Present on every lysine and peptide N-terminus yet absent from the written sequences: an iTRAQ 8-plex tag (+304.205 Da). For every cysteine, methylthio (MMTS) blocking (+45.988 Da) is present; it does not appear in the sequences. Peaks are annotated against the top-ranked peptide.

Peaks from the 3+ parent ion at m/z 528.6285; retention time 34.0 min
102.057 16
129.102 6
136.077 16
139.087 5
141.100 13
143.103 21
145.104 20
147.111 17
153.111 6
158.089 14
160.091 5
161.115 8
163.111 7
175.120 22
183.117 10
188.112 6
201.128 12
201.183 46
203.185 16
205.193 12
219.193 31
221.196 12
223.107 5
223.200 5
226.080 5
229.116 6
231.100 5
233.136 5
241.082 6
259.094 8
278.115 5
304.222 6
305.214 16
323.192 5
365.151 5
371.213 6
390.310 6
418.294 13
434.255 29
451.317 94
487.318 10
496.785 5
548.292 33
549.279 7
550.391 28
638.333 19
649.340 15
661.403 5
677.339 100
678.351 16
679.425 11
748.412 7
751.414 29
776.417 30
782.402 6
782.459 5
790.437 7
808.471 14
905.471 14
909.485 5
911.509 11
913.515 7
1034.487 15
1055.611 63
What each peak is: 305.214 is intact tag; 434.255 is b1; 451.317 is y1; 548.292 is b2; 550.391 is y2; 649.340 is a3; 677.339 is b3; 679.425 is y3; 748.412 is a4; 776.417 is b4; 808.471 is y4; 1034.487 is b6
Ranked matches:
1) ENEVEEVK (prob. 0.99)
Molecular formula: C54[13C]14H114N16[15N]2O24
Precursor error: -1.7 ppm
Bond coverage: 7 of 7
Protein match: SERPINE1 mRNA-binding protein 1 (SERBP1, Q8NC51)
Position in protein: 274-281
Taxon: Homo sapiens
Observed mass: 1582.864 Da
Order taken from the database: none

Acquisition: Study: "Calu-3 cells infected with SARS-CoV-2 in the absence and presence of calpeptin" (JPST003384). Sample from Homo sapiens. Recorded for this sample: strain: Calu-3; material: cells. Protease for the digest: trypsin. Analysis was carried out on TripleTOF 5600.